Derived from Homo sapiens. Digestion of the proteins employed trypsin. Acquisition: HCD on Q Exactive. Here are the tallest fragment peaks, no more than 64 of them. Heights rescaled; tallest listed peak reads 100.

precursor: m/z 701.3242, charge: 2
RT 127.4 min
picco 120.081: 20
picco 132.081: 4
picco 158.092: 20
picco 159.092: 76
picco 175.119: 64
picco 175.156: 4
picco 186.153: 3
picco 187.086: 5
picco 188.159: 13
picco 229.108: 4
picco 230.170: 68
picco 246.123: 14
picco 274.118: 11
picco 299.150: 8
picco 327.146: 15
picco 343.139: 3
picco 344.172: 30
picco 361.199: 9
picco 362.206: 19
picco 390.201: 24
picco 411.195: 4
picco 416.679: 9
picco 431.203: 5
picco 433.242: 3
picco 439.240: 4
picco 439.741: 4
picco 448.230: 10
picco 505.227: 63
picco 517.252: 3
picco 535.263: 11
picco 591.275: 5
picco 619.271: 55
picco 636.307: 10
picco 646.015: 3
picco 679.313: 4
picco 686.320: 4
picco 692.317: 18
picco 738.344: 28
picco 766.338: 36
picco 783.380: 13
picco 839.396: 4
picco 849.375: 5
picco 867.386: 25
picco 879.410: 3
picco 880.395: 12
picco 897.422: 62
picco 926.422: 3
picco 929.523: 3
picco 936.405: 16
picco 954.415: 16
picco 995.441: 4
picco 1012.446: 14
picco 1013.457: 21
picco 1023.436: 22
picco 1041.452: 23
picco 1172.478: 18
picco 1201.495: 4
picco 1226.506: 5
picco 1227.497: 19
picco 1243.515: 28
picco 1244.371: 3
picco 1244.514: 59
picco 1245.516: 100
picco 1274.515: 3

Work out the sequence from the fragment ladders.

The precursor ion at m/z 701.3242 carries charge 2+, so its neutral mass is 1400.634 Da.

y series (read from the C-terminus; start 19.018, water plus a proton):
y1 175.119: +156.101 = R
y2 361.199: +186.080 = W
y3 448.230: +87.031 = S
y4 535.263: +87.033 = S
y5 636.307: +101.044 = T
y6 783.380: +147.073 = F
y7 897.422: +114.042 = N
y8 1012.446: +115.024 = D
How far from the last y ion to MH+? 389.20 = C(+57.02) with the terminal +229.16

b ions: N-terminus first, starting mass one proton (1.007):
b1 390.201: +389.194 = C(+57.02) with the terminal +229.16
b2 505.227: +115.026 = D
b3 619.271: +114.044 = N
b4 766.338: +147.067 = F
b5 867.386: +101.048 = T
b6 954.415: +87.029 = S
b7 1041.452: +87.037 = S
Gap between the last b ion and the whole peptide (MH+, less water): 342.18 = possibly R + W

Spectrum assigned to [+229.1629]-C[+57.0215]DNFTSSWR (calc. 1400.635 Da).

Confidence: high
Fragment annotation:
  175.119 y1
  361.199 y2
  448.230 y3
  535.263 y4
  636.307 y5
  783.380 y6
  897.422 y7
  1012.446 y8
  390.201 b1
  505.227 b2
  619.271 b3
  766.338 b4
  867.386 b5
  954.415 b6
  1041.452 b7
  158.092 y1-NH3
  344.172 y2-NH3
  431.203 y3-NH3
  517.252 y4-H2O
  879.410 y7-H2O
  880.395 y7-NH3
  849.375 b5-H2O
  936.405 b6-H2O
  1023.436 b7-H2O
  362.206 a1
  591.275 a3
  738.344 a4
  839.396 a5
  926.422 a6
  1013.457 a7
  692.317 parent-H2O^2
  246.123 internal SW-CO
  274.118 internal SW
  120.081 imm. F
  159.092 imm. W
  230.170 intact tag